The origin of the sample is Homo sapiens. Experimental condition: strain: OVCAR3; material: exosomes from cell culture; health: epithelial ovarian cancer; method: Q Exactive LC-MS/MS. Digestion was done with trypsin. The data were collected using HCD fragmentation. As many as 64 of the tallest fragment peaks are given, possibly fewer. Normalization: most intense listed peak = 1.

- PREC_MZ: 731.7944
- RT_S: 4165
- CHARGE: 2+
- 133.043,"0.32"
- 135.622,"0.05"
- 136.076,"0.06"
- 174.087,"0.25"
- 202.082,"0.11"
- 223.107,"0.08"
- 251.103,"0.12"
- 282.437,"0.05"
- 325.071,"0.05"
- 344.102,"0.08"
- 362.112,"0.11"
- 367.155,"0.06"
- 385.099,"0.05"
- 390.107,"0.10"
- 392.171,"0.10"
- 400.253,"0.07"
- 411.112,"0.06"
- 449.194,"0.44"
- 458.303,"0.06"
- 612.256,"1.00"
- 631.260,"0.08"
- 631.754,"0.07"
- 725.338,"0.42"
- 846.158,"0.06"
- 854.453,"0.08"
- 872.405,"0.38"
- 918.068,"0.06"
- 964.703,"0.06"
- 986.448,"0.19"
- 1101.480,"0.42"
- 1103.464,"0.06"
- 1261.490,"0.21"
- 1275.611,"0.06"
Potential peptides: {"NSC[Carbamidomethyl]N[Deamidated]NFIYGGC[Carbamidomethyl]R": "98%"}
Modifications: carbamidomethylation on C3, deamidation on N4 and carbamidomethylation on C11
Theoretical neutral mass: 1461.5765 Da
Explained intensity: 79%
Cleavages seen: 8 of 11
Protein match: Kunitz-type protease inhibitor 2 (SPINT2, O43291)
Residues: 156-167
Observed mass: 1461.574 Da
Order taken from the database: N1-S2, G10-R12
Annotated peaks: y5 (612.256); y4 (449.194); y9 (1101.480); y6 (725.338); y7 (872.405); C(cam) immonium (133.043); a2 (174.087); y10 (1261.490); y8 (986.448); b3 (362.112); b2 (202.082); y3 (392.171); internal C[Carbamidomethyl]N[Deamidated]N (390.107); b3-H2O (344.102); y10^2 (631.260); Y immonium (136.076)